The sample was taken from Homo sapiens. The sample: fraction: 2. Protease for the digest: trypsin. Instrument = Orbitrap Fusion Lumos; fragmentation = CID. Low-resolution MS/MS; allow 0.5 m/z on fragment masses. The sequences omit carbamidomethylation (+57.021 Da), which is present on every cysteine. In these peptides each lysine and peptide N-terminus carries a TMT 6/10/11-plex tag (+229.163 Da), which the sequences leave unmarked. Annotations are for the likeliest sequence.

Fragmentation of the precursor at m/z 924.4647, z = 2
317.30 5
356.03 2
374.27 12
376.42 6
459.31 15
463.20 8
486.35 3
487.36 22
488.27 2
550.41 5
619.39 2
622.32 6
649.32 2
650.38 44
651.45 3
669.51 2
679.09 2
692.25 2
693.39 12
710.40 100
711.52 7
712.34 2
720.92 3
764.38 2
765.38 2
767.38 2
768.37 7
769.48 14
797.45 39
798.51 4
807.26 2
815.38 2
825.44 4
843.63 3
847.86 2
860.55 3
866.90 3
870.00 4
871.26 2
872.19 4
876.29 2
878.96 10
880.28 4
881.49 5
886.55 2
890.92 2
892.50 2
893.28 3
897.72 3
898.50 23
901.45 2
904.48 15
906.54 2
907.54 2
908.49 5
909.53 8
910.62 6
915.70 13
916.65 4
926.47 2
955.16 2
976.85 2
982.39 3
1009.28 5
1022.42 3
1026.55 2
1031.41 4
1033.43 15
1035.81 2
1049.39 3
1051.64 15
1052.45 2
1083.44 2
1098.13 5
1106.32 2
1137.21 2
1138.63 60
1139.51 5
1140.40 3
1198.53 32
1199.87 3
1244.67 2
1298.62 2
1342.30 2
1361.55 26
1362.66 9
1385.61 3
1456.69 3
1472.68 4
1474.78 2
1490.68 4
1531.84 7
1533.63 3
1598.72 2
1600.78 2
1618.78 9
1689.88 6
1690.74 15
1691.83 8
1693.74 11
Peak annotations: y1 376.42; y2 463.20; y3 550.41; y4 710.40; y5 825.44; y7 1051.64; y8 1198.53; y9 1361.55; y10 1474.78; y11 1531.84; b1 317.30; b2 374.27; b3 487.36; b4 650.38; b5 797.45; b6 926.47; b8 1138.63; b9 1298.62; b10 1385.61; b11 1472.68; y4-17 693.39; y6-18 904.48; y7-18 1033.43; y10-18 1456.69; b6-18 908.49; a3 459.31; a4 622.32; a5 769.48; a6 898.50; prec-18^2 915.70; b3 isotope 488.27; b4 isotope 651.45; y4 isotope 711.52; b5 isotope 798.51; y7 isotope 1052.45; b8 isotope 1139.51; y9 isotope 1362.66
Rank 1: SGIYFEPDCSSK
Confidence in the match: 0.99
Mods: only the fixed ones
Theoretical neutral mass: 1846.9177 Da
Explained intensity: 71%
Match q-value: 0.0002
Observed mass: 1846.915 Da